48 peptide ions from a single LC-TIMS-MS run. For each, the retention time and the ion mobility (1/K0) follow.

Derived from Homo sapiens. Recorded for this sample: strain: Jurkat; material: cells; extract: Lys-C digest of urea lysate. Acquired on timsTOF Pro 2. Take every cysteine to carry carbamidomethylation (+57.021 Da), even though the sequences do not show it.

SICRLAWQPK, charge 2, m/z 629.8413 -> 1/K0 0.918, RT 26.9 min
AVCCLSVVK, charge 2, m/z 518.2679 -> 1/K0 0.811, RT 25.8 min
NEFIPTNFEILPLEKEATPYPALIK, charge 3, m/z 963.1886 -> 1/K0 1.142, RT 47.9 min
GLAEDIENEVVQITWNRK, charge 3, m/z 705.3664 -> 1/K0 0.897, RT 47.6 min
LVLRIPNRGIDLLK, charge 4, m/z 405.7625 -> 1/K0 0.759, RT 36.0 min
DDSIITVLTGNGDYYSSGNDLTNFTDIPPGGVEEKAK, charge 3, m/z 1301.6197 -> 1/K0 1.131, RT 47.3 min
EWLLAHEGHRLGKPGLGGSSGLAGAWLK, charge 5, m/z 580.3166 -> 1/K0 0.869, RT 35.1 min
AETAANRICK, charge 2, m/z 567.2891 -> 1/K0 0.829, RT 14.0 min
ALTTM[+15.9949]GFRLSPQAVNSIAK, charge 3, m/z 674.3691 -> 1/K0 0.936, RT 34.3 min
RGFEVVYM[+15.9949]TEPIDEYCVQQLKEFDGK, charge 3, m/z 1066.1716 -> 1/K0 1.096, RT 38.2 min
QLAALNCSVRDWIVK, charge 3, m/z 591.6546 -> 1/K0 0.858, RT 36.9 min
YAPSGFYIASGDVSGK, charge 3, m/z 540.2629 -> 1/K0 0.835, RT 33.2 min
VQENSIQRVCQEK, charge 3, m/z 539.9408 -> 1/K0 0.773, RT 18.7 min
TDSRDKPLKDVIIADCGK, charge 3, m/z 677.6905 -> 1/K0 0.841, RT 24.4 min
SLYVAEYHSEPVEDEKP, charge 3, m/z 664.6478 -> 1/K0 0.818, RT 27.8 min
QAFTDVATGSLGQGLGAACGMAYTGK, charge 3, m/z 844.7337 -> 1/K0 1.058, RT 38.9 min
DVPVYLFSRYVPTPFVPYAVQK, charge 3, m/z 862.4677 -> 1/K0 0.978, RT 49.8 min
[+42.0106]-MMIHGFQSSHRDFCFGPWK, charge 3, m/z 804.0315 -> 1/K0 0.958, RT 40.0 min
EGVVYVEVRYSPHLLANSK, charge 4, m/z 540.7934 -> 1/K0 0.871, RT 32.5 min
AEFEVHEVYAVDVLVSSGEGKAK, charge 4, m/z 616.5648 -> 1/K0 0.905, RT 37.8 min
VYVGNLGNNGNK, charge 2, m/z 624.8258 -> 1/K0 0.895, RT 22.9 min
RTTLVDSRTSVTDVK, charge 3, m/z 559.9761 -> 1/K0 0.831, RT 20.7 min
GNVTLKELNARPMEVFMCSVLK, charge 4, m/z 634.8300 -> 1/K0 0.868, RT 43.1 min
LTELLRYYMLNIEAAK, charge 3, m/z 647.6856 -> 1/K0 0.864, RT 44.2 min
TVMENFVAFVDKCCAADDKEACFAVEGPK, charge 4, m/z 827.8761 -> 1/K0 1.007, RT 42.3 min
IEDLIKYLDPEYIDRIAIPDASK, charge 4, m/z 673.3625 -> 1/K0 0.905, RT 46.7 min
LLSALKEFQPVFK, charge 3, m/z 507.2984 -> 1/K0 0.776, RT 39.2 min
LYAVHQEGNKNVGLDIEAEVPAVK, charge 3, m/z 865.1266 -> 1/K0 1.055, RT 32.9 min
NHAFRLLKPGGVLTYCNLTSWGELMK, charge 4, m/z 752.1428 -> 1/K0 0.910, RT 41.1 min
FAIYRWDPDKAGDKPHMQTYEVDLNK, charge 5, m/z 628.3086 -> 1/K0 0.907, RT 32.3 min
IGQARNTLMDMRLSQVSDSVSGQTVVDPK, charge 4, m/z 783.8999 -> 1/K0 0.978, RT 34.2 min
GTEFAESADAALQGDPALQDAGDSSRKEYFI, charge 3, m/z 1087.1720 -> 1/K0 1.042, RT 40.1 min
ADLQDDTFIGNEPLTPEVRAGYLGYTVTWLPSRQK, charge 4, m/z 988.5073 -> 1/K0 1.074, RT 44.0 min
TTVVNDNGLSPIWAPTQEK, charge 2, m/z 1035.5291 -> 1/K0 1.142, RT 37.0 min
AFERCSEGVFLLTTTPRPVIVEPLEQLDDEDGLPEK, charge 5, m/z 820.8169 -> 1/K0 1.010, RT 45.0 min
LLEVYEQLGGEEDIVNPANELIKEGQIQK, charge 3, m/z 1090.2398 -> 1/K0 1.068, RT 43.4 min
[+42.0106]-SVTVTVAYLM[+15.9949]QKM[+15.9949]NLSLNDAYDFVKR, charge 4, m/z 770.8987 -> 1/K0 0.917, RT 47.0 min
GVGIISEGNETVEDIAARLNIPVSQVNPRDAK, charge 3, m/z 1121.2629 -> 1/K0 1.186, RT 44.9 min
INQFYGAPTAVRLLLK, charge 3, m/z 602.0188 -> 1/K0 0.890, RT 40.9 min
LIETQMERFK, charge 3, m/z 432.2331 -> 1/K0 0.728, RT 26.4 min
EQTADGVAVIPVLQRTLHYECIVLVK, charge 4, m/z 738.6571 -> 1/K0 0.962, RT 45.7 min
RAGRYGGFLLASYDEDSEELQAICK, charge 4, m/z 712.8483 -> 1/K0 0.928, RT 37.5 min
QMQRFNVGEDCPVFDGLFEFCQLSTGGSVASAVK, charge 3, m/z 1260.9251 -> 1/K0 1.123, RT 48.9 min
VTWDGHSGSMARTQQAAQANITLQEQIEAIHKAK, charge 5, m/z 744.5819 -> 1/K0 0.922, RT 31.4 min
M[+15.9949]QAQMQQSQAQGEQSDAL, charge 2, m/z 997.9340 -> 1/K0 1.092, RT 23.0 min
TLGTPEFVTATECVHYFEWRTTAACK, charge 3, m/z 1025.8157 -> 1/K0 1.157, RT 40.1 min
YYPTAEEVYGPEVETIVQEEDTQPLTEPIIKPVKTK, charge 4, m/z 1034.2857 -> 1/K0 1.088, RT 42.6 min
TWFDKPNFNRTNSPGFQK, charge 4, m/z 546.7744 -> 1/K0 0.829, RT 29.8 min